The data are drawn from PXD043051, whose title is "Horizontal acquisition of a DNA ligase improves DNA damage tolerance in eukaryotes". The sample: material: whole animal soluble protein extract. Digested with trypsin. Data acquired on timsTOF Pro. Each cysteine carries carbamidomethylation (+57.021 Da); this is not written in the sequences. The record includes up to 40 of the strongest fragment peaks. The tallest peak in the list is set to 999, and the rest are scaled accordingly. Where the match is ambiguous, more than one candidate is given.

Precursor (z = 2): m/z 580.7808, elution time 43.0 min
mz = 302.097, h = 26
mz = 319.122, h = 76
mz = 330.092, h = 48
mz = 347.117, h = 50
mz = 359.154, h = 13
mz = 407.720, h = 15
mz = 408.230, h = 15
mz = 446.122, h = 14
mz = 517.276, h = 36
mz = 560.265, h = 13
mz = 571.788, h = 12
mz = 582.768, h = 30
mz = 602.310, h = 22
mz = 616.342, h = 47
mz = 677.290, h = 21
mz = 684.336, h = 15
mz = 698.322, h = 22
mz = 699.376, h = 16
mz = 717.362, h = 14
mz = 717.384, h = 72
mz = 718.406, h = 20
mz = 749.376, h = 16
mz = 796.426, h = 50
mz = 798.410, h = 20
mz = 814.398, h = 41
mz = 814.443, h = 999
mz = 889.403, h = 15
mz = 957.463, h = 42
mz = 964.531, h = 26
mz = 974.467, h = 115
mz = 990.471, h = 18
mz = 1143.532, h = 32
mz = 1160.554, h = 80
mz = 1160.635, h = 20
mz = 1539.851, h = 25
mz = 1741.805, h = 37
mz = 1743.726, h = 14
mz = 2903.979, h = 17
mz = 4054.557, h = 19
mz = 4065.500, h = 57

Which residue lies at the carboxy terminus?
Arginine (R)

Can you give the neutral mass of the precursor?
Evaluating 2 × (m/z − 1.00728) gives 1159.547 Da.

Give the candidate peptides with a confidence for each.
WCPTVNLDR - firm

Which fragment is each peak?
a2 at 319.122, b2 at 347.117, y7(2+) at 407.720, y4 at 517.276, y5 at 616.342, y6-H2O at 699.376, y6 at 717.384, y7-H2O at 796.426, y7 at 814.443, y8-NH3 at 957.463, y8 at 974.467, p at 1160.554

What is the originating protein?
Large ribosomal subunit protein uL15 (EDS130_LOCUS2852, A0A813Q4F8, Adineta ricciae), residues 79 to 87 (other genes whose proteins hold it: 1).

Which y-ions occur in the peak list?
y4, y5, y6, y7 and y8.

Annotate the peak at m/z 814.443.
The peak at m/z 814.443 is the ion y7, which here means the last 7 residues (PTVNLDR), charge 1+.